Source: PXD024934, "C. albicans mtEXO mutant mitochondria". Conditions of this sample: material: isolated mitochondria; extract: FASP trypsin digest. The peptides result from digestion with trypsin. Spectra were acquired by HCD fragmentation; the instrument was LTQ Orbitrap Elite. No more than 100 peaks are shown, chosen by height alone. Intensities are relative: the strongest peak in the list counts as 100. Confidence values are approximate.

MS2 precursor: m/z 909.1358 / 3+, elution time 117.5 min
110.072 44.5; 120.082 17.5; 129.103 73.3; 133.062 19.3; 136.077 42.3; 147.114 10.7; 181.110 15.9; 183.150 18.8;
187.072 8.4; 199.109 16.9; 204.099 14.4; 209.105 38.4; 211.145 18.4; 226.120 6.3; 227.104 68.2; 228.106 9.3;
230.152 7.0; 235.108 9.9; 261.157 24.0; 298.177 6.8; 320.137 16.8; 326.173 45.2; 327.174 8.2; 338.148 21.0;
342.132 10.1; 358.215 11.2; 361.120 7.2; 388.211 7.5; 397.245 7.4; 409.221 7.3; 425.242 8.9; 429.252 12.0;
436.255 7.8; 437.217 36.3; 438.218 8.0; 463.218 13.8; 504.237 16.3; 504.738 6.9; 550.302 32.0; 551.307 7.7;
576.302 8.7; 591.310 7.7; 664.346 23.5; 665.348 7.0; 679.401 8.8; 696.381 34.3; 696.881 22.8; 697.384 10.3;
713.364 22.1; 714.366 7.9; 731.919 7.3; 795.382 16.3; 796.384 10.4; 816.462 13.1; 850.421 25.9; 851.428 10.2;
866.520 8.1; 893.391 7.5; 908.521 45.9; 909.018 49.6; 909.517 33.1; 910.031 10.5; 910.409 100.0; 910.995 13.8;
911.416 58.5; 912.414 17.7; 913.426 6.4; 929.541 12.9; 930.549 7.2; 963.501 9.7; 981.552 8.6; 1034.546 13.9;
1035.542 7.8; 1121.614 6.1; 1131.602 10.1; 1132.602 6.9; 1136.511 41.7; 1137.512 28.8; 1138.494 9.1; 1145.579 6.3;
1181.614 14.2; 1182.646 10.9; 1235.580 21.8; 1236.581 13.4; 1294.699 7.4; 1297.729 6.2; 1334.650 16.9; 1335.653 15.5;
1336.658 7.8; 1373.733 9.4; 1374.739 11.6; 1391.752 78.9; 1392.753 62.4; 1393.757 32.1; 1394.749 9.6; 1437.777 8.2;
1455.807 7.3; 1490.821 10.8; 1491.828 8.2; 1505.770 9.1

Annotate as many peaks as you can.
| m/z | ion |
|---|---|
| 1391.752 | y12+ |
| 129.103 | y1-H2O+ |
| 227.104 | int PE |
| 1392.753 | y12+ M+1 |
| 326.173 | int PEV |
| 110.072 | H immonium |
| 1136.511 | b10+ |
| 209.105 | b2+ |
| 437.217 | b4+ |
| 696.381 | y12++ |
| 1393.757 | y12+ M+2 |
| 550.302 | b5+ |
| 1137.512 | b10+ M+1 |
| 850.421 | y7+ |
| 261.157 | y2+ |
| 664.346 | b6+ |
| 696.881 | y12++ M+1 |
| 713.364 | y6+ |
| 1235.580 | b11+ |
| 338.148 | b3+ |
| 183.150 | int PL-CO |
| 211.145 | int PL |
| 120.082 | F immonium |
| 199.109 | int PE-CO |
| 1334.650 | b12+ |
| 320.137 | b3-H2O+ |
| 504.237 | b9++ |
| 795.382 | b7+ |
| 181.110 | a2+ |
| 1335.653 | b12+ M+1 |
| 1181.614 | y10+ |
| 1034.546 | y9+ |
| 463.218 | y4+ |
| 1236.581 | b11+ M+1 |
| 429.252 | int PLFA |
| 1374.739 | y12-H2O+ M+1 |
| 358.215 | int PLF |
| 1490.821 | y13+ |
| 147.114 | y1+ |
| 796.384 | b7+ M+1 |
| 697.384 | y12++ M+2 |
| 851.428 | y7+ M+1 |
| 342.132 | int DPE |
| 963.501 | y8+ |
| 1394.749 | y12+ M+3 |
| 1373.733 | y12-H2O+ |
| 228.106 | int PE M+1 |
| 425.242 | int PEVV |
| 679.401 | int PLFAIH |
| 576.302 | y5+ |
| 327.174 | int PEV M+1 |
| 1491.828 | y13+ M+1 |
| 438.218 | b4+ M+1 |
| 714.366 | y6+ M+1 |
| 1035.542 | y9+ M+1 |
| 1336.658 | b12+ M+2 |
| 551.307 | b5+ M+1 |
| 591.310 | y10++ |
| 893.391 | b8-NH3+ |
| 388.211 | int IHH |
| 1294.699 | y11+ |
| 409.221 | a4+ |
| 361.120 | int NMD |
| 665.348 | b6+ M+1 |
| 504.738 | b9++ M+1 |

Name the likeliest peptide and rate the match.
HAEVINMDPEVVPLFAIHHISDNK
How sure: 0.99